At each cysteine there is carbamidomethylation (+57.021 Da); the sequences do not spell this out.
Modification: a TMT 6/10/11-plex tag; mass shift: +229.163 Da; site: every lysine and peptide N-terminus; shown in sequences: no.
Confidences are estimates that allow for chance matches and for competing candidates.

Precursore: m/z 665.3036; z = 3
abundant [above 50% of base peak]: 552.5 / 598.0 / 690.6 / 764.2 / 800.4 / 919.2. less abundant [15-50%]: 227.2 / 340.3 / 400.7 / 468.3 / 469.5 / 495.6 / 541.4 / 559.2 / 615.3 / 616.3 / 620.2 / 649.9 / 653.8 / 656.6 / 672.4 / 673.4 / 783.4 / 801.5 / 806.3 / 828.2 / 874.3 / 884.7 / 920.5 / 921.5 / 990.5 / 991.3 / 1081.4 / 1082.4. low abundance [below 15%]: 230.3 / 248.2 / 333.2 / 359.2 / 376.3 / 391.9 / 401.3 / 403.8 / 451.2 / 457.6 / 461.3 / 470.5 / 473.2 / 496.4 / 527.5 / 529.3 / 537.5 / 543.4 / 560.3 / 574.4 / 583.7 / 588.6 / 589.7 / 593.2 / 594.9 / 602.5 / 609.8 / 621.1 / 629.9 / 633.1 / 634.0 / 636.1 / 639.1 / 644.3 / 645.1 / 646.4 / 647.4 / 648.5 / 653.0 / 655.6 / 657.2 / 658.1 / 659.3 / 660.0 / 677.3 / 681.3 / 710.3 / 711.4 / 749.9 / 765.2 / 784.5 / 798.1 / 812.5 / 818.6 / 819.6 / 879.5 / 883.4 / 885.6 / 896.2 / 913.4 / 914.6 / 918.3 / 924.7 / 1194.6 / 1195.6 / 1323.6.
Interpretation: EAESCDCLQGFQIAH
Match confidence: firm, 99%
Close rivals: none in contention
Modified residues: only the fixed ones | Chemical formula: C80[13C]4H129N22[15N]O29S2 | Calculated mass: 1992.8873 Da | Explained intensity: 41% | Bonds covered: 12 of 14 | Residues whose order the peaks leave open: A2-E3, A14-H15
Labelled peaks:
m/z 227.2: y2
m/z 340.3: y3
m/z 359.2: b1
m/z 400.7: y7++
m/z 451.2: y4-NH3
m/z 457.6: y8++
m/z 468.3: y4
m/z 537.5: y9++
m/z 541.4: b7++
m/z 559.2: b3
m/z 560.3: b3 isotope
m/z 594.9: y10++
m/z 598.0: b8++
m/z 615.3: y5
m/z 646.4: b4
m/z 653.0: b9-H2O++
m/z 672.4: y6
m/z 681.3: b10-H2O++
m/z 690.6: b10++
m/z 764.2: b11++
m/z 800.4: y7
m/z 801.5: y7 isotope
m/z 806.3: b5
m/z 818.6: y14++
m/z 828.2: b12++
m/z 884.7: b13++
m/z 913.4: y8
m/z 1081.4: b7
m/z 1194.6: b8
m/z 1195.6: b8 isotope

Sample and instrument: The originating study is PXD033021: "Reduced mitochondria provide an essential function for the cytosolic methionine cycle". This sample is of Paratrimastix pyriformis origin. Sample conditions: material: cells; tmt channels: differential centrifugation subcellular fractions (LOPIT). Cleaved with trypsin. These are CID spectra acquired on Orbitrap Fusion. The fragment scans are low resolution (about ±0.5 m/z).